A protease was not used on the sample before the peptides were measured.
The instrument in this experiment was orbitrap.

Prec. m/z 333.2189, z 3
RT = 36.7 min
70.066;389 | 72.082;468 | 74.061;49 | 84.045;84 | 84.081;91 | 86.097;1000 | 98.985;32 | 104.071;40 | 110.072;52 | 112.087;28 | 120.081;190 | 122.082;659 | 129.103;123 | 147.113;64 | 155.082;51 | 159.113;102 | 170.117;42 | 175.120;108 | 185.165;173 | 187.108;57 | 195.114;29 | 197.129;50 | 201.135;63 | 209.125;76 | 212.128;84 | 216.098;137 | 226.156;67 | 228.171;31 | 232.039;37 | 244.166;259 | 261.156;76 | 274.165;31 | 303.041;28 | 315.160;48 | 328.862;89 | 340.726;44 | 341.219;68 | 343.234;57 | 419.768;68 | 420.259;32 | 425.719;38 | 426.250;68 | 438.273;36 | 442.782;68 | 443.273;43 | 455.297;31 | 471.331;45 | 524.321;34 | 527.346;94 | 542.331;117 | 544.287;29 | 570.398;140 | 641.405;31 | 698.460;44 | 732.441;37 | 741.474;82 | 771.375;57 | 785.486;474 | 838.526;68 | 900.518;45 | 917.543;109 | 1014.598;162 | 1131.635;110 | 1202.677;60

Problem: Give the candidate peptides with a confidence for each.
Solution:
#1 IVSQVKVPK | almost certain

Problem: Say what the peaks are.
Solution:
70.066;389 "P immonium" | 72.082;468 "V immonium" | 74.061;49 "y(1)^2+" | 84.045;84 "Q-NH3 immonium" | 84.081;91 "K-NH3 immonium" | 86.097;1000 "L/I immonium" | 98.985;32 "?" | 104.071;40 "?" | 110.072;52 "?" | 112.087;28 "?" | 120.081;190 "?" | 122.082;659 "?" | 129.103;123 "y(1)-H2O" | 147.113;64 "y(1)" | 155.082;51 "?" | 159.113;102 "int(VS-CO)" | 170.117;42 "?" | 175.120;108 "?" | 185.165;173 "a(2)" | 187.108;57 "int(VS)" | 195.114;29 "?" | 197.129;50 "int(VP)" | 201.135;63 "?" | 209.125;76 "?" | 212.128;84 "?" | 216.098;137 "int(SQ)" | 226.156;67 "y(2)-H2O" | 228.171;31 "int(VK)" | 232.039;37 "?" | 244.166;259 "y(2)" | 261.156;76 "?" | 274.165;31 "?" | 303.041;28 "?" | 315.160;48 "?" | 328.862;89 "?" | 340.726;44 "?" | 341.219;68 "y(6)-NH3^2+" | 343.234;57 "y(3)" | 419.768;68 "?" | 420.259;32 "?" | 425.719;38 "?" | 426.250;68 "?" | 438.273;36 "?" | 442.782;68 "y(8)^2+" | 443.273;43 "?" | 455.297;31 "int(QVKV)" | 471.331;45 "y(4)" | 524.321;34 "?" | 527.346;94 "?" | 542.331;117 "?" | 544.287;29 "?" | 570.398;140 "y(5)" | 641.405;31 "?" | 698.460;44 "y(6)" | 732.441;37 "?" | 741.474;82 "?" | 771.375;57 "?" | 785.486;474 "y(7)" | 838.526;68 "?" | 900.518;45 "?" | 917.543;109 "?" | 1014.598;162 "?" | 1131.635;110 "?" | 1202.677;60 "?"

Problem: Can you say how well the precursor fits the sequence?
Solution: From the calculated m/z, 333.2183, an error of +1.7 ppm follows.

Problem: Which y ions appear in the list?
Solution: y1, y2, y3, y4, y5, y6, y7 and y8.